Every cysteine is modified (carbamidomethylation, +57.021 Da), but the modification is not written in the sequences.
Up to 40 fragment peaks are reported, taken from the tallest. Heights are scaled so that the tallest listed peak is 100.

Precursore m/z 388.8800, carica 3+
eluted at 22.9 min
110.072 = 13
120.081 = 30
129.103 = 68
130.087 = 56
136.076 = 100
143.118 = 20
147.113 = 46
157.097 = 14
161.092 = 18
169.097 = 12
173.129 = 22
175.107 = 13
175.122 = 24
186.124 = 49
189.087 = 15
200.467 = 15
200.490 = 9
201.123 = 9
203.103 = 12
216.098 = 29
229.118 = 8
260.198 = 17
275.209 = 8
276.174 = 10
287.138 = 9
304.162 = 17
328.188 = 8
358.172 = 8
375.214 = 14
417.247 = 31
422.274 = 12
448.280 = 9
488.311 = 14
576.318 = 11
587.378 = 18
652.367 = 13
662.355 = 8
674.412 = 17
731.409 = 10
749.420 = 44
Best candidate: TTNVPTEFKK
Assignment confidence: 0.99
Calculated monoisotopic mass: 1163.6186 Da
Error: -0.4 ppm
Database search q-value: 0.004
Measured neutral mass: 1163.618 Da
Peak annotations: imm(F) = 120.081 | y1-H2O+ = 129.103 | y1-NH3+ = 130.087 | y1+ = 147.113 | a2+ = 175.107 | b2+ = 203.103 | y2+ = 275.209 | y6++ = 375.214 | y3+ = 422.274 | y5+ = 652.367 | y6-H2O+ = 731.409 | y6+ = 749.420

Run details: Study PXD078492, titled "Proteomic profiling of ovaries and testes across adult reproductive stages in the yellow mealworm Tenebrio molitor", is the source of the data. Biological source: Tenebrio molitor. The study profiles the proteomes of adult yellow mealworm gonads to follow reproductive ageing. Ovaries and testes were taken from one eclosion cohort at 1, 20 and 50 days after eclosion: newly emerged adults, peak oviposition and post-peak. Conditions of this sample: material: ovary; time: 1 days post-eclosion. Digestion was done with trypsin. Spectra were recorded on Q Exactive HF using HCD fragmentation.